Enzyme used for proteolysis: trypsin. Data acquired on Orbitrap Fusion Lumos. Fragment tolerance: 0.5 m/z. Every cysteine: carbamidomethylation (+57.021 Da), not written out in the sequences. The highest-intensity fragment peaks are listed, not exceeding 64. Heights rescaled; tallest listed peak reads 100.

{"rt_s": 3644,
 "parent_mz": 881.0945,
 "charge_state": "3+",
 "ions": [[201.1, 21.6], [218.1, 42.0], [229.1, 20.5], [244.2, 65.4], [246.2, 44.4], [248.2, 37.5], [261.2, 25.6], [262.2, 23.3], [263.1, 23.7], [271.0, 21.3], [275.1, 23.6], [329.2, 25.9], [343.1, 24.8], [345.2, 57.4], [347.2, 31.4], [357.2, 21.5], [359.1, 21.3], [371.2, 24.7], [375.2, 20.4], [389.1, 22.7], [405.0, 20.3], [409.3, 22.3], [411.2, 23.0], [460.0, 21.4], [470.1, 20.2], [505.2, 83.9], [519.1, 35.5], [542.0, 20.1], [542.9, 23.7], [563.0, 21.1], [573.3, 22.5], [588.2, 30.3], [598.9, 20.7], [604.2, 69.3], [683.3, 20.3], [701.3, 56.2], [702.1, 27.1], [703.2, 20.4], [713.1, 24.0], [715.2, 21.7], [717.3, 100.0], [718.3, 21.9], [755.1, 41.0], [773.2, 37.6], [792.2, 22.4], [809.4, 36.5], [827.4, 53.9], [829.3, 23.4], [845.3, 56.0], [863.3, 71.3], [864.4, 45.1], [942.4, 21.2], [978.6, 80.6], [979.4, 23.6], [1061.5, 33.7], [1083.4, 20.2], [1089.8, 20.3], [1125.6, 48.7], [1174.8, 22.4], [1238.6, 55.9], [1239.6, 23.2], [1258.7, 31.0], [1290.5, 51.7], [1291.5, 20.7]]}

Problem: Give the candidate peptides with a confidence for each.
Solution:
- NMVDQLANCEDILM[Oxidation]NFLVSAVTK (prob. 99%)

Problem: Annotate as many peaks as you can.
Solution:
- 218.1: a2
- 229.1: b2-NH3
- 246.2: b2
- 248.2: y2
- 329.2: y3-H2O
- 345.2: b3
- 347.2: y3
- 359.1: y7++
- 460.0: b4
- 505.2: y5
- 588.2: b5
- 604.2: y6
- 683.3: b6-H2O
- 701.3: b6
- 702.1: b6 iso1
- 717.3: y7
- 718.3: y7 iso1
- 978.6: y9
- 979.4: y9 iso1
- 1125.6: y10
- 1238.6: y11
- 1239.6: y11 iso1
- 1290.5: b11
- 1291.5: b11 iso1